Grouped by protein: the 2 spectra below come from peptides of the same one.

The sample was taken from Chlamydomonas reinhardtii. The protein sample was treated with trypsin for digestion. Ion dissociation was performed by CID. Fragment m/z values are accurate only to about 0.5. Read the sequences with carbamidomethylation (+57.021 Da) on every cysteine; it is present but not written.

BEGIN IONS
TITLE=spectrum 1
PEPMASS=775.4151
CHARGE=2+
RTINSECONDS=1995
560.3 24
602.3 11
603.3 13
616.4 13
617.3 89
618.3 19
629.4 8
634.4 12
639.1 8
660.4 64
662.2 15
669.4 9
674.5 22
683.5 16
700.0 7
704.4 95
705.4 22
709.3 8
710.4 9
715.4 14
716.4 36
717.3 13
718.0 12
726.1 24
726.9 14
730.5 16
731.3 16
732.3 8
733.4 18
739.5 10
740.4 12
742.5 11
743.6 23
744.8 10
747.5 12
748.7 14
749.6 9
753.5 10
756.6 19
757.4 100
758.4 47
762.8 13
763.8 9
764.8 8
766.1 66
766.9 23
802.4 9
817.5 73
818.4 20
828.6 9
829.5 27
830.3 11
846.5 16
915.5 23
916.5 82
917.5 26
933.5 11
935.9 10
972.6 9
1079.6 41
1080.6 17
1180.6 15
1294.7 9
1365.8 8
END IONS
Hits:
1. IAANTYVISGPSTQK (0.99)
Explained peaks:
560.3  y5
616.4  b6-H2O
617.3  y6
618.3  y6 isotope
634.4  b6
639.1  y12-H2O++
683.5  y13++
704.4  y7
705.4  y7 isotope
715.4  b7-H2O
716.4  b7-NH3
717.3  b7-NH3 isotope
733.4  b7
766.1  p-H2O++
817.5  y8
818.4  y8 isotope
829.5  b8-NH3
830.3  b8-NH3 isotope
846.5  b8
915.5  b9-H2O
916.5  y9
917.5  y9 isotope
933.5  b9
972.6  b10-H2O
1079.6  y10
1080.6  y10 isotope
1180.6  y11
1294.7  y12
1365.8  y13

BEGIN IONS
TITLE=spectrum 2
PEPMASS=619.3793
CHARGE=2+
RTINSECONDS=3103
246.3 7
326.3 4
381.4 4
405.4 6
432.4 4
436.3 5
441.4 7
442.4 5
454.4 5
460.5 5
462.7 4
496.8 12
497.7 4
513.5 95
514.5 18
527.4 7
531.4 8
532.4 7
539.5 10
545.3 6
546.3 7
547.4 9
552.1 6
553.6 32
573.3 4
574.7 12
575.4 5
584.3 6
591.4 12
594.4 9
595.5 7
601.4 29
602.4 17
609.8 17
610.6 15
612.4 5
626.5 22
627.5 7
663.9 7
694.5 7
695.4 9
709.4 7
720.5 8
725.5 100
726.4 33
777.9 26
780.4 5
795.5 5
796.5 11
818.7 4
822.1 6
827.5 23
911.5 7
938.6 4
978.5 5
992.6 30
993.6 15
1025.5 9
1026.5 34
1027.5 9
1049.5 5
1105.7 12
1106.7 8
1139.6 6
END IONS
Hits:
1. KIQELLPGILN (0.99)
Explained peaks:
246.3  y2
496.8  b9++
513.5  y5
514.5  y5 isotope
553.6  b10++
594.4  b5-H2O
612.4  b5
626.5  y6
627.5  y6 isotope
725.5  b6
726.4  b6 isotope
992.6  b9
993.6  b9 isotope
1105.7  b10
1106.7  b10 isotope

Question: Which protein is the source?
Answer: Nascent polypeptide-associated complex subunit beta (CHLRE_03g213537v5, A8JBX6).

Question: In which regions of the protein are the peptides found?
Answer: IAANTYVISGPSTQK (77-91), KIQELLPGILN (92-102).

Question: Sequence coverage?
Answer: In residues: 26 of 163, or 16%.